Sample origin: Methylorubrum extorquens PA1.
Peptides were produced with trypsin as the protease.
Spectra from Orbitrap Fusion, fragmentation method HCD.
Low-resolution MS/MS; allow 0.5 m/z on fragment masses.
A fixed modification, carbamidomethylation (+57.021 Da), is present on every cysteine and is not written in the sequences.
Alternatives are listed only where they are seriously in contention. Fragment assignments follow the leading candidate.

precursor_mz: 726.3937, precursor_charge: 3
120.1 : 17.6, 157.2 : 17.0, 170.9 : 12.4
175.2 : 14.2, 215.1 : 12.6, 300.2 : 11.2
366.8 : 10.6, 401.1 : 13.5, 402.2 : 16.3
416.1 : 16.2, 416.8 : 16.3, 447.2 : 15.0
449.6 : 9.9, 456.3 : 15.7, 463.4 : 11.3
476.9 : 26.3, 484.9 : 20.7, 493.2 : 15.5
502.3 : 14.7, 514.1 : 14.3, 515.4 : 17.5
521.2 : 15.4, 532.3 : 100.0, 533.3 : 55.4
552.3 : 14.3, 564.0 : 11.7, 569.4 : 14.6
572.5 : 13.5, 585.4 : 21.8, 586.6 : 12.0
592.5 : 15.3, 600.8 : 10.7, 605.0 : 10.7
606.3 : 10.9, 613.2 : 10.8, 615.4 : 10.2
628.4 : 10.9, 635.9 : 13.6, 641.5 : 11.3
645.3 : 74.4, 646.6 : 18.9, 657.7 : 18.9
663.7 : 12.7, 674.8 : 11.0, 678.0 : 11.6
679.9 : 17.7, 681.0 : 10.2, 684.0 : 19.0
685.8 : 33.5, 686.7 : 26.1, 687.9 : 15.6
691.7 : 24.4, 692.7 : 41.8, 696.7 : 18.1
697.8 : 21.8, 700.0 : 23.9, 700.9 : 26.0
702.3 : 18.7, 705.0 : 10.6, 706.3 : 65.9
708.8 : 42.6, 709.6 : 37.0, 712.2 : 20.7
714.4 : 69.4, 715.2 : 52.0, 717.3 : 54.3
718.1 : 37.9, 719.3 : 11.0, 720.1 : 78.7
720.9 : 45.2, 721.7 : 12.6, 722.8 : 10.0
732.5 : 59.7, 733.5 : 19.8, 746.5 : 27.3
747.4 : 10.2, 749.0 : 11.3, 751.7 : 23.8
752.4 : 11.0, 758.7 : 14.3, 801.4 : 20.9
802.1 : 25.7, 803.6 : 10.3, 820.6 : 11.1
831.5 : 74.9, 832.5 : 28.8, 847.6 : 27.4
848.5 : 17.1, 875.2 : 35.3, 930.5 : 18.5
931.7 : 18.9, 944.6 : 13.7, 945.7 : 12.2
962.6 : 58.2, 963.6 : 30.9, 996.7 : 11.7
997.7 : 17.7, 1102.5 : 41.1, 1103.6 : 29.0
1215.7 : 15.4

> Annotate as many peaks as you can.
120.1,imm. F
157.2,y1-H2O
175.2,y1
366.8,b6++
456.3,b4
515.4,y4-NH3
532.3,y4
585.4,b5
645.3,y5
714.4,b6-H2O
732.5,b6
733.5,b6 iso1
746.5,y6
747.4,y6 iso1
831.5,b7
832.5,b7 iso1
847.6,y7
848.5,y7 iso1
930.5,b8
962.6,y8
963.6,y8 iso1
1102.5,b10
1103.6,b10 iso1
1215.7,b11

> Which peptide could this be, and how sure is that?
RALDEFVVDGIDTTLPLFR
Conf.: very strong, 99%
Runners-up: nothing close